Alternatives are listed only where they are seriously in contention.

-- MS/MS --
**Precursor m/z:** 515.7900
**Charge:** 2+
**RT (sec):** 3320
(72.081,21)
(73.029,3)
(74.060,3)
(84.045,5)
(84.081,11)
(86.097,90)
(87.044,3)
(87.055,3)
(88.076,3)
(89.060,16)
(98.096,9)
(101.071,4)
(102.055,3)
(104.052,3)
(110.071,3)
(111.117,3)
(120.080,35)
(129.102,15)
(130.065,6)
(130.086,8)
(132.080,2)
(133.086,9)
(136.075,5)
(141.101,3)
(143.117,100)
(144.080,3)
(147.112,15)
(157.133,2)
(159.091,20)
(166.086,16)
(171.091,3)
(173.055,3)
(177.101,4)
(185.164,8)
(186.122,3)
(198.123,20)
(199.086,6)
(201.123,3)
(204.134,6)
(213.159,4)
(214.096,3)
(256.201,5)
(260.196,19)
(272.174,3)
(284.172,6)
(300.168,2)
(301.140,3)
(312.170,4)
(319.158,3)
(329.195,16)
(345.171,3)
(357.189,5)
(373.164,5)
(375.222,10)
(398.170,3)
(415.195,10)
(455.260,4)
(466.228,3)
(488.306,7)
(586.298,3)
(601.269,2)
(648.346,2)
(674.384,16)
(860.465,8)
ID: [Carbamidomethyl]-LWWLDLK
Match confidence: 90%
Elemental formula: C52H75N11O11
Calculated mass: 1029.5648 Da
Precursor mass error: +0.7 ppm
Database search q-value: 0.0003
Neutral mass: 1029.565 Da
Residues whose order the peaks leave open: none
Peaks accounted for:
Imm-K-NH3 84.081
Imm-L/I 86.097
y1-H2O 129.102
y1-NH3 130.086
a1 143.117
y1 147.112
Imm-W 159.091
y2 260.196
int WL-CO 272.174
int WL 300.168
a2 329.195
int WW-CO 345.171
b2 357.189
int WW 373.164
y3 375.222
int WLD 415.195
y4 488.306
y5 674.384
y6 860.465

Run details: Recorded for this sample: genotype: wild type; material: liver. Proteins were proteolysed with trypsin. Fragmentation used: HCD.